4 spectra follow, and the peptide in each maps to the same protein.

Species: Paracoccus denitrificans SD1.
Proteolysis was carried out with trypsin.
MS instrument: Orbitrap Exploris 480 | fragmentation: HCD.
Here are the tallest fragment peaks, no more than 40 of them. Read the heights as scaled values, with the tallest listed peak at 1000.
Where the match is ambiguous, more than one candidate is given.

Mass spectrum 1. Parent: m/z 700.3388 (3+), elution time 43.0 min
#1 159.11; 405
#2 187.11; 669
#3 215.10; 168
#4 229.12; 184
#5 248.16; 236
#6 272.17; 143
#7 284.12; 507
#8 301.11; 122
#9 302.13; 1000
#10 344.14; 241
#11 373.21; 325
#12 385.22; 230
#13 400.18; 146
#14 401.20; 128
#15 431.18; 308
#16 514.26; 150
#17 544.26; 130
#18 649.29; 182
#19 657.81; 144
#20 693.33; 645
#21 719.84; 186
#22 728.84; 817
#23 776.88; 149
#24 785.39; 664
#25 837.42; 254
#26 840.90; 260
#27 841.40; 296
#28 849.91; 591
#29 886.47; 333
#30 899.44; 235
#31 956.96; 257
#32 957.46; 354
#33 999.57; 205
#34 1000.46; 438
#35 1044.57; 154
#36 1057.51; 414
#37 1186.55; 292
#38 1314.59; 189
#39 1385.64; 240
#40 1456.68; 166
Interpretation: VSDVELAAQEGYHSVEHTK
Confidence: high
Fragment matches: a2 (159.11), b2 (187.11), int. DV (215.10), int. VE (229.12), y2 (248.16), b3-H2O (284.12), b3 (302.13), int. DVE (344.14), a4 (373.21), y3 (385.22), int. AAQE (400.18), b4 (401.20), int. SDVE (431.18), y4 (514.26), y11-NH3++ (649.29), y11++ (657.81), y12++ (693.33), y13-H2O++ (719.84), y13++ (728.84), y14-NH3++ (776.88), y14++ (785.39), y7 (837.42), y15-H2O++ (840.90), y15-H2O++ 13C (841.40), y15++ (849.91), y16++ (899.44), y17++ (956.96), y17++ 13C (957.46), y18++ (1000.46), y9 (1057.51), y10 (1186.55), y12 (1385.64), y13 (1456.68)

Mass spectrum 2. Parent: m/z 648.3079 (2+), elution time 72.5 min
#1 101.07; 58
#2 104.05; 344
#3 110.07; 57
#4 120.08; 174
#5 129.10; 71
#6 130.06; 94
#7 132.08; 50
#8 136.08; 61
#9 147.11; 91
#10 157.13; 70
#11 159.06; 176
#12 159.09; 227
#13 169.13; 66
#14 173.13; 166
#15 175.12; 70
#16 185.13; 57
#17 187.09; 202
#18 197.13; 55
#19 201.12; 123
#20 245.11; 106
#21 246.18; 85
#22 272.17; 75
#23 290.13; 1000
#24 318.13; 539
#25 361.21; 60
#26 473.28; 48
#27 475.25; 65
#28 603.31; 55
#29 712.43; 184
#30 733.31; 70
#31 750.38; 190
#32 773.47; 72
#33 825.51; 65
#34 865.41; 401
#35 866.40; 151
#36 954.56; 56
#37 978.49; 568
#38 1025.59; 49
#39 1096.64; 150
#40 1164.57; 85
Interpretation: MWLDFQNDVK
Confidence: high
Fragment matches: imm(Q) (101.07), imm(M) (104.05), imm(F) (120.08), y1-H2O (129.10), y1 (147.11), imm(W) (159.09), y2 (246.18), a2 (290.13), b2 (318.13), y3 (361.21), y4 (475.25), y5 (603.31), y6 (750.38), y7 (865.41), y8 (978.49), y9 (1164.57)

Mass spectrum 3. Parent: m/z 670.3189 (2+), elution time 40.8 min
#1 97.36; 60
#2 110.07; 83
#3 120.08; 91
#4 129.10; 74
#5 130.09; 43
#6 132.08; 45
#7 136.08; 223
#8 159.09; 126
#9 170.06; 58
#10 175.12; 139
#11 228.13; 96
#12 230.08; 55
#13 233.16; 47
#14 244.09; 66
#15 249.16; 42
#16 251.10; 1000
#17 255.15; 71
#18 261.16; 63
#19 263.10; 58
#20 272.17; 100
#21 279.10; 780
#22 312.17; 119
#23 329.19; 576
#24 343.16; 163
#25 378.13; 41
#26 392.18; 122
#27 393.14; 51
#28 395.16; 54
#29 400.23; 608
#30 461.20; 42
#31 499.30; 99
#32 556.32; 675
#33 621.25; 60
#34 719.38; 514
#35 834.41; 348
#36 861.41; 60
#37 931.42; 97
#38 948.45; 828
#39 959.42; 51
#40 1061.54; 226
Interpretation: DYINDYGVAPGR
Confidence: high
Fragment matches: imm(Y) (136.08), y1 (175.12), int. IN (228.13), int. ND (230.08), a2 (251.10), b2 (279.10), y3-NH3 (312.17), y3 (329.19), int. IND (343.16), b3 (392.18), int. NDY (393.14), y4 (400.23), y5 (499.30), y6 (556.32), b5 (621.25), y7 (719.38), y8 (834.41), y9-NH3 (931.42), y9 (948.45), y10 (1061.54)

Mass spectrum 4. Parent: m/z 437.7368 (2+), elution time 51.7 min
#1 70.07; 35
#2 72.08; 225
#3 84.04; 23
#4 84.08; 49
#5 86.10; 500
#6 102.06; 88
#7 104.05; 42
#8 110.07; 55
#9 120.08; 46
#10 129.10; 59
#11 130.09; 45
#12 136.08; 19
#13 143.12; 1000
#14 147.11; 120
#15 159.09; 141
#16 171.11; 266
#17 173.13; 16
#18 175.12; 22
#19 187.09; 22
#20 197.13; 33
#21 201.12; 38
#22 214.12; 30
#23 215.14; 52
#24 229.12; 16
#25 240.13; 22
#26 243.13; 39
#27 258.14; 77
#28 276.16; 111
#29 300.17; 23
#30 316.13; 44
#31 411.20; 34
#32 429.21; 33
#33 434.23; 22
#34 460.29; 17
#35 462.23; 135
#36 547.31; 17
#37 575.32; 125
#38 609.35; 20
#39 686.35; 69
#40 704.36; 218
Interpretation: GLELWEK
Confidence: high
Fragment matches: imm(E-H2O) (84.04), imm(K-NH3) (84.08), imm(L/I) (86.10), imm(E) (102.06), y1-H2O (129.10), y1-NH3 (130.09), a2 (143.12), y1 (147.11), imm(W) (159.09), b2 (171.11), int. LE-CO (215.14), int. LE (243.13), y2-H2O (258.14), y2 (276.16), int. LW (300.17), int. WE (316.13), int. ELW-H2O (411.20), int. ELW (429.21), y3 (462.23), y4 (575.32), y5-H2O (686.35), y5 (704.36)

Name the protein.
Sarcosine oxidase, alpha subunit family (Pden_0515, A1AZD3).

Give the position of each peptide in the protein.
DYINDYGVAPGR (309-320), MWLDFQNDVK (496-505), VSDVELAAQEGYHSVEHTK (506-524), GLELWEK (804-810).

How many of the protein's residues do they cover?
5% of the protein: 48 of 977 residues.